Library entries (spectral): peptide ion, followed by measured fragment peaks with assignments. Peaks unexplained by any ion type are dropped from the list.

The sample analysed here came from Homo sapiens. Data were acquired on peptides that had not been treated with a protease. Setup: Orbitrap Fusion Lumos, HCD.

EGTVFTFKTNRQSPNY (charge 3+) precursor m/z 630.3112
120.081	27	immonium F
136.075	100	immonium Y
157.097	12	internal-SP-CO
169.060	11	b2-H2O
182.081	30	y1
185.091	9	internal-SP
270.107	15	b3-H2O
276.170	9	internal-FK
288.118	10	b3
369.177	29	b4-H2O
393.176	23	y3
516.245	9	b5-H2O
554.279	15	y9^2+
619.300	10	y10-NH3^2+
627.810	19	y10^2+
669.826	16	y11-NH3^2+
678.339	36	y11^2+
742.864	10	y12-H2O^2+
743.360	35	y12-NH3^2+
751.872	94	y12^2+
801.407	22	y13^2+
845.420	44	b15-H2O^2+
845.915	71	b15-NH3^2+
880.444	14	y15^2+
979.459	29	y8
1107.549	10	y9
ID confidence: 0.99

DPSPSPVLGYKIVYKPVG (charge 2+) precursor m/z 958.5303
185.092	24	a2
213.086	20	b2
272.160	100	y3
282.107	13	b3-H2O
300.118	23	b3
381.213	4	internal-PSPV
400.254	18	y4
484.202	11	b5
504.318	6	internal-YKIV
563.318	11	y5
658.390	6	internal-PVLGYK
680.324	9	b7
716.932	15	y13^2+
793.409	10	b8
808.968	18	y15^2+
809.474	25	y15^2+ 13C
852.497	10	y16^2+
901.014	15	y17^2+
901.515	29	y17^2+ 13C
1123.648	11	y10
1124.649	12	y10 13C
1236.740	4	y11
1254.673	7	b12
1255.669	8	b12 13C
1353.740	17	b13
1432.847	19	y13
1516.805	14	b14
1616.938	7	y15
1617.948	12	y15 13C
1644.891	12	b15
1645.900	14	b15 13C
ID confidence: 0.99